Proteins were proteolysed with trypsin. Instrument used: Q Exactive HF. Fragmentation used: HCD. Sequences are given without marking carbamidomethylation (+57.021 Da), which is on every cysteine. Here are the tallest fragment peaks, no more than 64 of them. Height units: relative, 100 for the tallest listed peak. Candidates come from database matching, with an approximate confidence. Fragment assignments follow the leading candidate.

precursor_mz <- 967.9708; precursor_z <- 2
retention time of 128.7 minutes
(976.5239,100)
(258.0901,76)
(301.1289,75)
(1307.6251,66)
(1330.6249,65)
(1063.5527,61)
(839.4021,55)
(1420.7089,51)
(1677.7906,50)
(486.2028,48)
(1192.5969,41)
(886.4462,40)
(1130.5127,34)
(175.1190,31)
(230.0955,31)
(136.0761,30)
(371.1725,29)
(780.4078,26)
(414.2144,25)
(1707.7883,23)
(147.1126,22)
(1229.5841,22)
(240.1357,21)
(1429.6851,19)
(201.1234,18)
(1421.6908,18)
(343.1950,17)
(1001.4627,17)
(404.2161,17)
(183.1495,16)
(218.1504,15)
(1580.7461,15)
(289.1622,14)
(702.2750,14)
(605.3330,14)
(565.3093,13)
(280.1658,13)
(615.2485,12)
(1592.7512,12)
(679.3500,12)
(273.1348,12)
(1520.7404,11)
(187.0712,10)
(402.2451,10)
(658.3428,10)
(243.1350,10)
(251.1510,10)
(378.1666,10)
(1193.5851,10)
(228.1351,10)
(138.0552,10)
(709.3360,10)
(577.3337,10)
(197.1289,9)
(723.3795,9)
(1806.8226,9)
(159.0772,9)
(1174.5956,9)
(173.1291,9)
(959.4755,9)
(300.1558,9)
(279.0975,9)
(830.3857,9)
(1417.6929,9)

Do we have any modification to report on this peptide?
The answer is no.

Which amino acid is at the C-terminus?
Residue: arginine (R).

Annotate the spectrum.
y1 +R (175.12); y2 +N (289.16); y3 +L (402.25); y4 +Y (565.31); y5 +N (679.35); y6 +T (780.41); y8 +PV (976.52); y9 +S (1063.55); y10 +E (1192.60); y11 +D (1307.63); y12 +L (1420.71); y13 +C (1580.75); y14 +P (1677.79); y14^2 (839.40); b2 +GT (159.08); y10-H2O (1174.60); b3-H2O (240.14); int. TV-CO (173.13); int. VP (197.13); int. TV (201.12); int. LN (228.14); int. PC-CO (230.10); int. PC (258.09); int. PCL (371.17); int. PCLD (486.20); int. PCLDE (615.25); int. PCLDES (702.28); immonium Y (136.08)

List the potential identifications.
GTVPCLDESPVTNYLNR (99%)

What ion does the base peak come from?
The annotation at m/z 976.5239 is y8, which stands for the last 8 residues (PVTNYLNR), charge 1+.

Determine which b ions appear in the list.
b2.